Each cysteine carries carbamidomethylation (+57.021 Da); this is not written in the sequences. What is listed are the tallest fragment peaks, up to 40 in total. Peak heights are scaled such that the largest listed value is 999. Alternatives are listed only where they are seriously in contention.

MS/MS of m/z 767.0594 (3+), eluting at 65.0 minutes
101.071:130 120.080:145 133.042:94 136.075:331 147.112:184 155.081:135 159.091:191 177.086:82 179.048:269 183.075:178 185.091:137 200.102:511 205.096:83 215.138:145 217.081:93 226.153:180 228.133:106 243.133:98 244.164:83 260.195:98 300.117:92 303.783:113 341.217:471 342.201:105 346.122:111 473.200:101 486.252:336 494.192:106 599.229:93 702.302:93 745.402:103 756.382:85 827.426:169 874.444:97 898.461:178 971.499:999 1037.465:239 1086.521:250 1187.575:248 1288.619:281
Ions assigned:
  147.112 y1
  260.195 y2
  745.402 y6
  874.444 y7
  971.499 y8
  486.252 y8++
  1086.521 y9
  1187.575 y10
  1288.619 y11
  200.102 b2
  756.382 b7
  827.426 b8
  898.461 b9
  183.075 b2-NH3
  215.138 int. LT
  217.081 int. TD
  228.133 int. QV
  243.133 int. EL
  599.229 int. PENEE
  101.071 imm Q
Hits:
#1 AQLSQVEAALTTDPENEELLK	99%
Modified residues: none
Formula: C98H163N25O38
Calculated monoisotopic mass: 2298.1591 Da
Error: -1.2 ppm
Neutral mass: 2298.156 Da

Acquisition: Taxonomy: Actinia fragacea. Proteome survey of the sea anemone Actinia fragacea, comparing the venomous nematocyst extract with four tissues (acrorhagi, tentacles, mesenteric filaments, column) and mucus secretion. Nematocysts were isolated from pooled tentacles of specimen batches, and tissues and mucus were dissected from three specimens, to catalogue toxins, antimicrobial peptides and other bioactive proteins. Sample details: extract: SDT buffer protein extract, trypsin digest. Proteins were proteolysed with trypsin. These are HCD spectra acquired on Q Exactive HF.